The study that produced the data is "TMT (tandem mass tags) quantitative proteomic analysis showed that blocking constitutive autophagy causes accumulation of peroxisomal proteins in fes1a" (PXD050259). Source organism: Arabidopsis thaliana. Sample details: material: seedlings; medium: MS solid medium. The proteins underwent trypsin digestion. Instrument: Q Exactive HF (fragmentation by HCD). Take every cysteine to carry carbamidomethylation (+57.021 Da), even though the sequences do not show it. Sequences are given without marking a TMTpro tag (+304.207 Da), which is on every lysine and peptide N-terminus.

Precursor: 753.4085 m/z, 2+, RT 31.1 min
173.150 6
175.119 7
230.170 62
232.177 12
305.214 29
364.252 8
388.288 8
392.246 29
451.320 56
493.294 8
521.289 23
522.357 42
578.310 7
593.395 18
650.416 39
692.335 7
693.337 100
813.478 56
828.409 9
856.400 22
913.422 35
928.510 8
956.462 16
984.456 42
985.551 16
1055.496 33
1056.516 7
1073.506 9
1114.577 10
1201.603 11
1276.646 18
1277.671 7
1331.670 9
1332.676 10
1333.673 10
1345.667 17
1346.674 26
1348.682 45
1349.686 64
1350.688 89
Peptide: SEGDYGAAK
How sure: 99%
Alternative assignments: none in contention
PTMs: only the fixed ones; Formula: C53[13C]14H106N12[15N]4O22; Monoisotopic mass: 1504.8019 Da; Mass error: +0.4 ppm; Intensity explained: 57%; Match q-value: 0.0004
Labelled peaks: 693.34 -> b4, 451.32 -> y1, 813.48 -> y5, 984.46 -> b7, 522.36 -> y2, 650.42 -> y4, 913.42 -> b6, 1055.50 -> b8, 305.21 -> tag ion, 392.25 -> b1, 521.29 -> b2, 856.40 -> b5, 593.40 -> y3, 956.46 -> a7, 1114.58 -> y8, 828.41 -> a5, 928.51 -> y6, 493.29 -> a2, 364.25 -> a1, 578.31 -> b3